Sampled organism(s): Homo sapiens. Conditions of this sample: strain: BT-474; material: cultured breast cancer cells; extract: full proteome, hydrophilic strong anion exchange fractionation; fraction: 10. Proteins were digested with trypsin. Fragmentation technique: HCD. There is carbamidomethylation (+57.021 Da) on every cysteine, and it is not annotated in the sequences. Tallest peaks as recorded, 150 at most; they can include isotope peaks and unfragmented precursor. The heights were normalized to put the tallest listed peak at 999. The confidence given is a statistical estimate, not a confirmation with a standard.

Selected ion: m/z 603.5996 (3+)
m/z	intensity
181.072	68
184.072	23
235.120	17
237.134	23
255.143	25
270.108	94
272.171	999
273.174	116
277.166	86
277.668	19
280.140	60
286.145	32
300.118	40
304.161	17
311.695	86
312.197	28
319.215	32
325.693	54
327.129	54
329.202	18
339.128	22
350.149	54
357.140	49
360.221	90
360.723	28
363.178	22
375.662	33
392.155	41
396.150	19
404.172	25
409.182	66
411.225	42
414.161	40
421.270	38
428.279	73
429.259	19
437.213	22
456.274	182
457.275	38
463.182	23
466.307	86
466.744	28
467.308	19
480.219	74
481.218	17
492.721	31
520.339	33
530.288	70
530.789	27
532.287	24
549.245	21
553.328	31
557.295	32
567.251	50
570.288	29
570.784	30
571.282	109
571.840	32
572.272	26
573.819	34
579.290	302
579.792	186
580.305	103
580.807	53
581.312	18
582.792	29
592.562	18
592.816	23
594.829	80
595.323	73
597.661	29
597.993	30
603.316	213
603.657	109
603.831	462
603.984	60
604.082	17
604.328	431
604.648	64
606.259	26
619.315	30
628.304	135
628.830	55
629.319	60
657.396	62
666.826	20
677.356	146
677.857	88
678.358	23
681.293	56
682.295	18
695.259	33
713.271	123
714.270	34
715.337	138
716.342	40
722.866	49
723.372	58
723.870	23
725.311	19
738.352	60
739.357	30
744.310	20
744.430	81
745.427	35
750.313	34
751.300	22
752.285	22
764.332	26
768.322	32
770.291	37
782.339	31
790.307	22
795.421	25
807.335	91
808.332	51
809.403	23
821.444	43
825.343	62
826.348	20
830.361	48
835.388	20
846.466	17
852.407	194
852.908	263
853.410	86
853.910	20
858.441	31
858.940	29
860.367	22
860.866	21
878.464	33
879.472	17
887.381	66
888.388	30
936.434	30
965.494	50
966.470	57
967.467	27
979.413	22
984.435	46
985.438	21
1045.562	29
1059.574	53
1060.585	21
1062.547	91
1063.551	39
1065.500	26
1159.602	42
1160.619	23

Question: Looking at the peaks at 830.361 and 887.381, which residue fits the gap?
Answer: The distance between the peaks is 57.020, which fits the residue mass of glycine (G), 57.021.

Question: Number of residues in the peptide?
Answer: Its length is 19 residues.

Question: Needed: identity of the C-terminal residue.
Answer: Arginine [R].

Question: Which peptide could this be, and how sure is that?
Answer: [Carbamyl]-HVEASGGSGPGDSGPSDPR, probability 0.99

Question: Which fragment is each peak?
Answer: 272.17 [y2], 571.28 [y5], 286.15 [y5^2+], 628.30 [y6], 715.34 [y7], 830.36 [y8], 887.38 [y9], 984.44 [y10], 492.72 [y10^2+], 181.07 [b1], 280.14 [b2], 409.18 [b3], 480.22 [b4], 567.25 [b5], 681.29 [b7], 768.32 [b8], 825.34 [b9], 979.41 [b11], 255.14 [y2-NH3], 549.25 [b5-H2O], 606.26 [b6-H2O], 750.31 [b8-H2O], 375.66 [b8-H2O^2+], 807.34 [b9-H2O], 404.17 [b9-H2O^2+], 270.11 [internal PGD], 300.12 [internal PSD], 327.13 [internal GPGD], 357.14 [internal PGDS], 414.16 [internal PGDSG], 273.17 [y2 M+1], 481.22 [b4 M+1], 682.30 [b7 M+1], 716.34 [y7 M+1], 808.33 [b9-H2O M+1], 826.35 [b9 M+1], 888.39 [y9 M+1], 985.44 [y10 M+1]

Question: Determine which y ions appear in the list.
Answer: y2, y5, y6, y7, y8, y9 and y10.